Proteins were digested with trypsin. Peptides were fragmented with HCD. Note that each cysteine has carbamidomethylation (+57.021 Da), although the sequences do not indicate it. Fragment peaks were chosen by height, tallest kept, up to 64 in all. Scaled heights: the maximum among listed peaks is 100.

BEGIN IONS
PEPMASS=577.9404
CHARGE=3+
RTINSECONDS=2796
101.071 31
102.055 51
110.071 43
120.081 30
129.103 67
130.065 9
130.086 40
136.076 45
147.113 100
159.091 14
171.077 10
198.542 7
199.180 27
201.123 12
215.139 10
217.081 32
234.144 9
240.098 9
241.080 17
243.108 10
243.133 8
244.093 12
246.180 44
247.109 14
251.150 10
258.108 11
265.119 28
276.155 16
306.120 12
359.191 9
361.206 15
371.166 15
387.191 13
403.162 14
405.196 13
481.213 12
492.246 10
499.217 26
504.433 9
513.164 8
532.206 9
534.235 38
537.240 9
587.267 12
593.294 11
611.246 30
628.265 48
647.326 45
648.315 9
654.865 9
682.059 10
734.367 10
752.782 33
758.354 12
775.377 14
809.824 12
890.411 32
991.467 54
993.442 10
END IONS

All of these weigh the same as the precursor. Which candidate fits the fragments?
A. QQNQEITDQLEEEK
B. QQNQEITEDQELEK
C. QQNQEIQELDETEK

Answer A: QQNQEITDQLEEEK.

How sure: 0.99
Assignments:
101.071  a1
102.055  Imm-E
129.103  y1-H2O
130.086  y1-NH3
147.113  y1
215.139  internal IT
217.081  internal TD
240.098  b2-NH3
243.108  internal QN
243.133  internal EI
244.093  internal DQ
258.108  internal QE
276.155  y2
371.166  b3
387.191  y3-H2O
405.196  y3
481.213  b4-H2O
499.217  b4
534.235  y4
611.246  b5-NH3
628.265  b5
647.326  y5
758.354  y6-NH3
775.377  y6
890.411  y7
991.467  y8